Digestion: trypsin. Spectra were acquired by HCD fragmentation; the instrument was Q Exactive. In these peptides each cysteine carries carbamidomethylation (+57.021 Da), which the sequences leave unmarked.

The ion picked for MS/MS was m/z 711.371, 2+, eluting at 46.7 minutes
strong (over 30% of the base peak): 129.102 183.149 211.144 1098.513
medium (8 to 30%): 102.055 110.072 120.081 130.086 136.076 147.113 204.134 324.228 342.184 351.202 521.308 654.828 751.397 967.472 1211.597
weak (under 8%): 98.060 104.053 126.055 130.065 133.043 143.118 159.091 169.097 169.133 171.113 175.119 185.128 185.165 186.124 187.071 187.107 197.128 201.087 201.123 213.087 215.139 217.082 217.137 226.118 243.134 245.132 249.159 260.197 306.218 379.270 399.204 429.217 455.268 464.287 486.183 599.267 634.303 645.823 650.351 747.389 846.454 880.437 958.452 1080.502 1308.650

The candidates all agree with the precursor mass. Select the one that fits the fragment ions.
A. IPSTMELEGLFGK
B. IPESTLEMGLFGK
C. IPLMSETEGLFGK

Option C, IPLMSETEGLFGK. The counts of b and y ions that match are 11 for A, 10 for B and 17 for C.

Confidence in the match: 99%
Peaks accounted for:
m/z 147.113: y(1)
m/z 204.134: y(2)
m/z 351.202: y(3)
m/z 464.287: y(4)
m/z 521.308: y(5)
m/z 650.351: y(6)
m/z 751.397: y(7)
m/z 880.437: y(8)
m/z 967.472: y(9)
m/z 1098.513: y(10)
m/z 1211.597: y(11)
m/z 1308.650: y(12)
m/z 654.828: y(12)++
m/z 211.144: b(2)
m/z 324.228: b(3)
m/z 455.268: b(4)
m/z 958.452: b(9)
m/z 129.102: y(1)-H2O
m/z 130.086: y(1)-NH3
m/z 186.124: y(2)-H2O
m/z 187.107: y(2)-NH3
m/z 1080.502: y(10)-H2O
m/z 645.823: y(12)-H2O++
m/z 306.218: b(3)-H2O
m/z 183.149: a(2)
m/z 143.118: int(GL-CO)
m/z 171.113: int(GL)
m/z 187.071: int(EG)
m/z 217.082: int(SE)
m/z 217.137: int(LM-CO)
m/z 245.132: int(LM)
m/z 342.184: int(PLM)
m/z 429.217: int(PLMS)
m/z 102.055: immonium E
m/z 104.053: immonium M
m/z 120.081: immonium F